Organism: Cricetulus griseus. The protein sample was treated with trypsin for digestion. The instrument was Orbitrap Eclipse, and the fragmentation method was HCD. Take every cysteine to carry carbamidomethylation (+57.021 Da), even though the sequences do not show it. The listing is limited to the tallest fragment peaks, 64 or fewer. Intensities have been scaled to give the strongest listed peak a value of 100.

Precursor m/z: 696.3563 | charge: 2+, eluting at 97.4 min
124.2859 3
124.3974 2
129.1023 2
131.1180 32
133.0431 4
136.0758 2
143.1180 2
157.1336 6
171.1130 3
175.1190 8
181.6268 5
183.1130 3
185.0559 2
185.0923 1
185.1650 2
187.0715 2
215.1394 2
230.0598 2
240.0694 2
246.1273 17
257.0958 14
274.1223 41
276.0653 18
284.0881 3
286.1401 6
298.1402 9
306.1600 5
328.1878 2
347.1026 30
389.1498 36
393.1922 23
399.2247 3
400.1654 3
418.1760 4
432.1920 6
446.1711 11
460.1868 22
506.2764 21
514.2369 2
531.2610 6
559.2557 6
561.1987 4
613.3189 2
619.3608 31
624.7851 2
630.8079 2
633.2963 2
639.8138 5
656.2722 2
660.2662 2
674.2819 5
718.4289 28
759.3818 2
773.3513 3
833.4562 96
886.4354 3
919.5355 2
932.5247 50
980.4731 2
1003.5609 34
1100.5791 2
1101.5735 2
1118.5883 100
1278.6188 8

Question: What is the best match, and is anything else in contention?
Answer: {"LCDAVDVLLSMR": 0.99}

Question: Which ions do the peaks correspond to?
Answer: 175.1190 y1, 306.1600 y2, 393.1922 y3, 506.2764 y4, 619.3608 y5, 718.4289 y6, 833.4562 y7, 932.5247 y8, 1003.5609 y9, 1118.5883 y10, 1278.6188 y11, 639.8138 y11^2+, 274.1223 b2, 389.1498 b3, 460.1868 b4, 559.2557 b5, 674.2819 b6, 773.3513 b7, 886.4354 b8, 1100.5791 y10-18, 630.8079 y11-18^2+, 656.2722 b6-18, 246.1273 a2, 432.1920 a4, 531.2610 a5, 143.1180 int(AV-28), 171.1130 int(AV), 187.0715 int(DA), 276.0653 int(CD), 286.1401 int(DAV), 328.1878 int(DVL), 347.1026 int(CDA), 446.1711 int(CDAV), 133.0431 imm(C(cam)), 1101.5735 y10-18 isotope

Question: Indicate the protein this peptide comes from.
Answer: Terpene cyclase/mutase family member (Lss, G3H8Y0), residues 485 to 496.

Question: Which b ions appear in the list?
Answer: b2, b3, b4, b5, b6, b7 and b8.